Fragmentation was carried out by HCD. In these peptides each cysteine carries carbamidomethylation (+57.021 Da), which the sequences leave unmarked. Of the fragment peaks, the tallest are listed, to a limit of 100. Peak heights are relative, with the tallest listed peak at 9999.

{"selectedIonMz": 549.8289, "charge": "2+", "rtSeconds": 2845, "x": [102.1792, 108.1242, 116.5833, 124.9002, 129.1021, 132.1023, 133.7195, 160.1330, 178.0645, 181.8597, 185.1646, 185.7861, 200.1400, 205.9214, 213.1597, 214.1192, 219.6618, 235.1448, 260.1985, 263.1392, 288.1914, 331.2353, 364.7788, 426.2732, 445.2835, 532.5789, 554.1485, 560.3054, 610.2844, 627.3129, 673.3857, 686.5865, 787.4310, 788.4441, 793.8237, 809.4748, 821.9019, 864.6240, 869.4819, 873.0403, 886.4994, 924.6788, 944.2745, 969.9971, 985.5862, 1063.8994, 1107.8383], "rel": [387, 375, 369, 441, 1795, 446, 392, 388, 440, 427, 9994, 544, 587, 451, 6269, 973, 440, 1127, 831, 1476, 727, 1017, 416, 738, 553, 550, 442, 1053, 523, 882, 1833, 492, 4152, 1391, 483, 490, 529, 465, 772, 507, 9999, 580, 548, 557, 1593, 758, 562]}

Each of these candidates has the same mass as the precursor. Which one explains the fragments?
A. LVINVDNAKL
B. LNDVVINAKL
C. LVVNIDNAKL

Choice C (LVVNIDNAKL).

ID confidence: 0.99
Peak annotations:
ion	m/z
y1	132.1023
a2	185.1646
AK internal	200.1400
b2	213.1597
VN internal	214.1192
y2	260.1985
y3	331.2353
b4	426.2732
y4	445.2835
y5	560.3054
y6	673.3857
y7	787.4310
y8-NH3	869.4819
y8	886.4994
y9	985.5862